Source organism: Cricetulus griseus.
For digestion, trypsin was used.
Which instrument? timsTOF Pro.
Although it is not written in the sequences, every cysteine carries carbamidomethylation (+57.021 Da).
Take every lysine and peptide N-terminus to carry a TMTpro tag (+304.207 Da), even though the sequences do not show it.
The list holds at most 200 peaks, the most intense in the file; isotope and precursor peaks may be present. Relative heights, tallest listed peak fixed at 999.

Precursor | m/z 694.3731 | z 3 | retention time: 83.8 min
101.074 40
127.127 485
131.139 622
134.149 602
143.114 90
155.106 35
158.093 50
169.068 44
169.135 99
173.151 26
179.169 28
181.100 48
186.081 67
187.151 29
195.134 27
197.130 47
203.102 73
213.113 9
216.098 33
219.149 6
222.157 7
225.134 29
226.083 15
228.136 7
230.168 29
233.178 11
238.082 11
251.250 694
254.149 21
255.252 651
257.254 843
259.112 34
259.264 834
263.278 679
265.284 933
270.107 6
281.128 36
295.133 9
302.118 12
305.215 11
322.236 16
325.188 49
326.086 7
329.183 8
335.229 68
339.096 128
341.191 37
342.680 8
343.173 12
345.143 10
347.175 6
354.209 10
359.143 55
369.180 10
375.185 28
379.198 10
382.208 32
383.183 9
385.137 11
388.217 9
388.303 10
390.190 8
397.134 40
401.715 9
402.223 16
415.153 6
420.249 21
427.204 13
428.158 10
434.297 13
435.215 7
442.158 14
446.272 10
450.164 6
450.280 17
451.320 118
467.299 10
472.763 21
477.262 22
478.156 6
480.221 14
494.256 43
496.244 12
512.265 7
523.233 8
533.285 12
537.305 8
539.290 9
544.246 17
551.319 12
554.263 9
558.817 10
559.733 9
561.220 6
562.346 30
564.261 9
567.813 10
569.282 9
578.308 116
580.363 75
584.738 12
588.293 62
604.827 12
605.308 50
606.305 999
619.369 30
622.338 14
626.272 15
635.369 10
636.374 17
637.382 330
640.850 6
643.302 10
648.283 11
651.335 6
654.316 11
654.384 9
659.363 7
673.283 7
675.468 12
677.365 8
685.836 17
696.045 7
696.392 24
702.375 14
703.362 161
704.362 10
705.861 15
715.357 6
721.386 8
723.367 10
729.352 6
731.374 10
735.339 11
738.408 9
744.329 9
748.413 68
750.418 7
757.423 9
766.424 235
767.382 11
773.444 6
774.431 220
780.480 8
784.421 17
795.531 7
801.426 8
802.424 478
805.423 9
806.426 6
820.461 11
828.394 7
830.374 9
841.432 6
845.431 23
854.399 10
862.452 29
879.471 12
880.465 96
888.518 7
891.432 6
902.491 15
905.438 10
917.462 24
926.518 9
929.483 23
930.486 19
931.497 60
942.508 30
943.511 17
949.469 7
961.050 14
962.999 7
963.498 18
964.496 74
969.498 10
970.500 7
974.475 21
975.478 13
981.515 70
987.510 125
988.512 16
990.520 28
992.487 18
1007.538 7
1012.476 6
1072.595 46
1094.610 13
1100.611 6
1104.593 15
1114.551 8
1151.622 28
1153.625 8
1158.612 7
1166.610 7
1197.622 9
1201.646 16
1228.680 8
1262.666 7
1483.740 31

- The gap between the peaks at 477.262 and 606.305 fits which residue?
  Between the peaks lies a gap of 129.043, matching glutamate (E), for which the residue mass is 129.043.

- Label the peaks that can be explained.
  606.31 b3, 131.14 reporter, 134.15 reporter, 127.13 reporter, 802.42 b5, 637.38 y3, 766.42 y4, 774.43 a5, 703.36 b4, 987.51 b7, 451.32 y1, 578.31 a3, 880.47 y5, 580.36 y2, 964.50 y6-NH3, 981.52 y6, 748.41 y4-H2O, 588.29 b3-H2O, 325.19 internal PVQ, 382.21 internal PVQG, 1483.74 b12-H2O, 619.37 y3-H2O, 562.35 y2-H2O, 862.45 y5-H2O, 1151.62 y8, 477.26 b2, 420.25 b1, 963.50 y6-H2O, 784.42 b5-H2O, 1201.65 b9, 988.51 b7 13C, 1094.61 y7, 434.30 y1-NH3, 305.22 intact tag, 345.14 internal TNE, 969.50 b7-H2O, 704.36 b4 13C, 738.41 y11++, 539.29 y7-NH3++, 329.18 internal LTN, 970.50 b7-H2O 13C, 1262.67 y9-NH3

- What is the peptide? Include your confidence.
  DGEPVQGLTNEGEK (very high, 99%)

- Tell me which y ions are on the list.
  y1, y2, y3, y4, y5, y6, y7, y8 and y11.

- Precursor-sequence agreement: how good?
  A theoretical m/z of 694.3717 puts the error at +2.0 ppm.

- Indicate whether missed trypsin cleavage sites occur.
  None were missed.